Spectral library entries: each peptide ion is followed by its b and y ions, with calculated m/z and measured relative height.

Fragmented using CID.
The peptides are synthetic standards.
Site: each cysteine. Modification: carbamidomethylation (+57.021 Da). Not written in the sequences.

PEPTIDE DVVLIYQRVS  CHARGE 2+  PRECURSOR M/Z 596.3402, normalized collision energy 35
205.118	21	y2
215.103	27	b2
314.171	77	b3
361.219	76	y3
383.216	8	y6²⁺
427.255	129	b4
439.758	12	y7²⁺
489.278	130	y4
489.293	130	y8²⁺
494.285	932	b8²⁺
538.827	35	y9²⁺
540.339	239	b5
543.819	999	b9²⁺
652.341	264	y5
703.403	58	b6
765.425	146	y6
831.461	52	b7
878.509	91	y7
977.578	18	y8
987.562	166	b8
1086.631	15	b9

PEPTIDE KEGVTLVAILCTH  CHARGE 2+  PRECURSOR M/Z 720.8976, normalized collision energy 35
257.124	218	y2
258.145	203	b2
314.687	23	b6²⁺
315.166	33	b3
364.221	22	b7²⁺
407.218	25	y7²⁺
414.235	188	b4
417.155	516	y3
456.282	16	b9²⁺
514.284	9	y9²⁺
515.282	116	b5
530.239	966	y4
592.329	39	y11²⁺
628.366	468	b6
643.323	644	y5
643.363	644	b12²⁺
714.360	778	y6
727.435	271	b7
798.472	463	b8
813.429	807	y7
911.556	875	b9
926.513	383	y8
1024.640	562	b10
1027.560	999	y9
1126.629	53	y10
1183.650	486	y11
1184.671	574	b11
1285.718	655	b12
1312.693	457	y12

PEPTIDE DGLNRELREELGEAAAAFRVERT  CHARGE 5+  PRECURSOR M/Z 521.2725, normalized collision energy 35
173.056	2	b2
203.108	3	y3²⁺
276.167	15	y2
278.646	2	b5²⁺
286.140	2	b3
293.500	2	y7³⁺
317.179	29	y8³⁺
340.858	83	y9³⁺
343.167	16	b6²⁺
361.856	3	b9³⁺
364.537	130	y10³⁺
400.183	7	b4
404.227	120	y6²⁺
404.870	77	b10³⁺
405.209	77	y3
407.551	18	y11³⁺
426.558	49	y12³⁺
439.746	387	y7²⁺
442.565	9	b11³⁺
464.253	46	y13³⁺
475.264	999	y8²⁺
504.586	491	b13³⁺
507.267	98	y14³⁺
510.783	711	y9²⁺
528.266	58	b14³⁺
542.281	30	b9²⁺
546.301	599	y10²⁺
550.281	3	y15³⁺
551.945	166	b15³⁺
556.284	4	b5
575.624	77	b16³⁺
602.315	57	y16³⁺
606.802	120	b10²⁺
610.823	141	y11²⁺
639.333	64	y12²⁺
648.325	15	b18³⁺
663.344	315	b11²⁺
683.024	63	y18³⁺
685.326	7	b6
691.855	258	b12²⁺
695.875	13	y13²⁺
700.359	2	b19³⁺
733.382	5	b20³⁺
735.057	4	y19³⁺
756.376	697	b13²⁺
791.895	410	b14²⁺
798.410	2	b7
827.413	117	b15²⁺
828.430	16	b22³⁺
829.774	6	y22³⁺
862.932	36	b16²⁺
898.450	2	b17²⁺
954.512	1	b8

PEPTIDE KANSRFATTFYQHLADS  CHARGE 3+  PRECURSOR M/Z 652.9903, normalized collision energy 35
200.139	65	b2
201.111	22	b4²⁺
221.077	51	y2
279.161	12	b5²⁺
292.114	28	y3
314.182	19	b3
335.661	35	y6²⁺
388.214	92	b7²⁺
401.214	24	b4
405.198	43	y4
417.193	63	y7²⁺
438.738	75	b8²⁺
489.262	218	b9²⁺
490.727	104	y8²⁺
541.251	174	y9²⁺
542.257	211	y5
557.315	149	b5
562.796	272	b10²⁺
591.775	422	y10²⁺
627.293	205	y11²⁺
644.328	831	b11²⁺
670.315	76	y6
704.384	91	b6
708.357	198	b12²⁺
775.421	138	b7
776.886	189	b13²⁺
778.878	182	y13²⁺
822.394	99	y14²⁺
833.379	486	y7
833.428	486	b14²⁺
868.947	420	b15²⁺
876.469	330	b8
879.416	999	y15²⁺
926.460	440	b16²⁺
977.516	70	b9
980.447	99	y8
1081.495	58	y9
1124.585	26	b10
1182.543	17	y10
1253.580	6	y11
1287.648	3	b11
1415.707	2	b12
1643.781	4	y14

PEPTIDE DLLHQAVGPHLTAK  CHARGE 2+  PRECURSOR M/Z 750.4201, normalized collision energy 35
229.118	29	b2
319.198	99	y3
342.202	11	b3
362.211	30	y7²⁺
389.216	90	b7²⁺
432.282	73	y4
447.264	33	y9²⁺
466.253	70	b9²⁺
479.261	319	b4
511.293	28	y10²⁺
569.341	90	y5
579.823	732	y11²⁺
591.325	134	b11²⁺
607.320	373	b5
636.365	211	y12²⁺
641.849	160	b12²⁺
666.393	252	y6
677.367	368	b13²⁺
678.357	481	b6
692.907	148	y13²⁺
723.415	999	y7
777.425	512	b7
822.483	465	y8
834.447	258	b8
893.520	610	y9
931.500	262	b9
1021.579	468	y10
1068.558	205	b10
1158.638	170	y11
1181.643	112	b11
1271.722	17	y12
1282.690	19	b12
1353.727	88	b13
1384.806	7	y13

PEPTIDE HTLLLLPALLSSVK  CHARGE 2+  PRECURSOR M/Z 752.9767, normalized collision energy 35
239.114	138	b2
246.181	9	y2
333.213	12	y3
352.198	55	b3
359.229	5	y7²⁺
420.245	59	y4
430.274	10	b8²⁺
464.297	15	y9²⁺
465.282	229	b4
486.816	37	b9²⁺
533.329	47	y5
543.358	57	b10²⁺
577.381	43	y11²⁺
578.366	365	b5
586.874	26	b11²⁺
630.390	43	b12²⁺
633.923	15	y12²⁺
646.413	63	y6
684.447	22	y13²⁺
691.450	657	b6
717.451	106	y7
788.503	30	b7
814.503	999	y8
859.540	45	b8
927.587	621	y9
972.624	49	b9
1040.671	483	y10
1085.708	41	b10
1153.755	335	y11
1172.740	13	b11
1259.772	8	b12
1266.839	580	y12
1358.841	34	b13
1367.887	100	y13

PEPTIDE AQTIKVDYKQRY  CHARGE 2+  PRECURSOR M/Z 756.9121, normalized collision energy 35
301.151	112	b3
321.203	12	b6²⁺
338.182	58	y2
414.235	54	b4
436.717	8	y6²⁺
460.248	3	b8²⁺
466.241	137	y3
486.251	18	y7²⁺
524.295	13	b9²⁺
542.330	45	b5
550.298	194	y8²⁺
588.325	13	b10²⁺
594.336	337	y4
606.840	152	y9²⁺
641.398	222	b6
657.364	544	y10²⁺
666.375	385	b11²⁺
721.394	59	y11²⁺
756.425	1	b7
757.399	49	y5
872.426	787	y6
919.488	62	b8
971.495	999	y7
1047.583	68	b9
1099.589	727	y8
1175.642	26	b10
1212.674	149	y9
1313.721	155	y10
1331.743	1	b11
1441.780	1	y11